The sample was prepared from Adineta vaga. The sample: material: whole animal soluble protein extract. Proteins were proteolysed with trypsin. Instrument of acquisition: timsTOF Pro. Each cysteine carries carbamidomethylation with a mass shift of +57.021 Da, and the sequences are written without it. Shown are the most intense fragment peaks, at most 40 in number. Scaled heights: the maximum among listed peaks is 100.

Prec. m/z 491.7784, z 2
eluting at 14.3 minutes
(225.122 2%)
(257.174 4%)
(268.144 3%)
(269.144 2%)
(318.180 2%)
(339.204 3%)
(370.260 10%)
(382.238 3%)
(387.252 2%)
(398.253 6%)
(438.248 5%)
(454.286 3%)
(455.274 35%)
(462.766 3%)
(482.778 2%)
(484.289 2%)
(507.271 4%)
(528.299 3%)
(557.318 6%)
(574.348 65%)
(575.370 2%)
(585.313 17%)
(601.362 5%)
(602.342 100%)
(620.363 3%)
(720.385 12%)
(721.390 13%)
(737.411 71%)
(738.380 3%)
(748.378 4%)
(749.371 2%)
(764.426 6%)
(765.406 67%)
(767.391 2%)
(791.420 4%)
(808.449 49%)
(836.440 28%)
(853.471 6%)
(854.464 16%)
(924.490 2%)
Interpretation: RQLGFYAK (prob. 95%)
Modified residues: none
Chemical formula: C46H71N13O11
Calculated mass: 981.5396 Da
Explained intensity: 78%
Backbone bonds with an ion: 5 of 7
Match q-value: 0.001
Protein match: DHHA2 domain-containing protein (EDS130_LOCUS10714, A0A814AWD5)
Assignments:
(225.122 2%) [?]
(257.174 4%) [a(2)]
(268.144 3%) [b(2)-NH3]
(269.144 2%) [?]
(318.180 2%) [int(LGF)]
(339.204 3%) [?]
(370.260 10%) [a(3)]
(382.238 3%) [?]
(387.252 2%) [?]
(398.253 6%) [b(3)]
(438.248 5%) [b(4)-NH3]
(454.286 3%) [?]
(455.274 35%) [b(4)]
(462.766 3%) [?]
(482.778 2%) [?]
(484.289 2%) [?]
(507.271 4%) [?]
(528.299 3%) [?]
(557.318 6%) [?]
(574.348 65%) [a(5)]
(575.370 2%) [?]
(585.313 17%) [?]
(601.362 5%) [?]
(602.342 100%) [b(5)]
(620.363 3%) [?]
(720.385 12%) [?]
(721.390 13%) [?]
(737.411 71%) [a(6)]
(738.380 3%) [?]
(748.378 4%) [b(6)-NH3]
(749.371 2%) [?]
(764.426 6%) [?]
(765.406 67%) [b(6)]
(767.391 2%) [?]
(791.420 4%) [?]
(808.449 49%) [a(7)]
(836.440 28%) [b(7)]
(853.471 6%) [?]
(854.464 16%) [?]
(924.490 2%) [?]